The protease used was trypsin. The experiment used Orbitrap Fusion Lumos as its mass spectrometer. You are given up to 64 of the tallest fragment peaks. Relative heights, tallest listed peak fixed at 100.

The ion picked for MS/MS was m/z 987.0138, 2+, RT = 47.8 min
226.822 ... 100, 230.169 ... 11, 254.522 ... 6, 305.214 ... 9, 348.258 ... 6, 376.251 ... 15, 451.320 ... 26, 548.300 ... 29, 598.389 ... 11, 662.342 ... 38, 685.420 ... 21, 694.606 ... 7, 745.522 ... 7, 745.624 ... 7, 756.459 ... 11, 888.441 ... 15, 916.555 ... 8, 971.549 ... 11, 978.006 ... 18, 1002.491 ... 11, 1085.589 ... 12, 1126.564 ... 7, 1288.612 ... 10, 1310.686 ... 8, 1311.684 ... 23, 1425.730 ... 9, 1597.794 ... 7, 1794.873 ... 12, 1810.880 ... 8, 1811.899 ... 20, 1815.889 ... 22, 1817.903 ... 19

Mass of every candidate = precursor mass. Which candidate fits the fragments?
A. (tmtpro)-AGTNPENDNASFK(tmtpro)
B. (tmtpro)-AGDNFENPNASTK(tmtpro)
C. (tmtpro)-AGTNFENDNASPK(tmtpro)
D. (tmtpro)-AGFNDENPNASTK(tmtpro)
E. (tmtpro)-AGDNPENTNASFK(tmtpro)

Chosen: E ((tmtpro)-AGDNPENTNASFK(tmtpro)). b and y ion matches: 7 for A, 7 for B, 3 for C, 3 for D and 15 for E.

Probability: 99%
Annotated peaks:
305.214	cleaved tag
348.258	a1
376.251	b1
451.320	y1
548.300	b3
598.389	y2
662.342	b4
685.420	y3
756.459	y4
888.441	b6
971.549	y6
978.006	p-18^2
1002.491	b7
1085.589	y7
1288.612	b10
1311.684	y9
1425.730	y10
1597.794	y12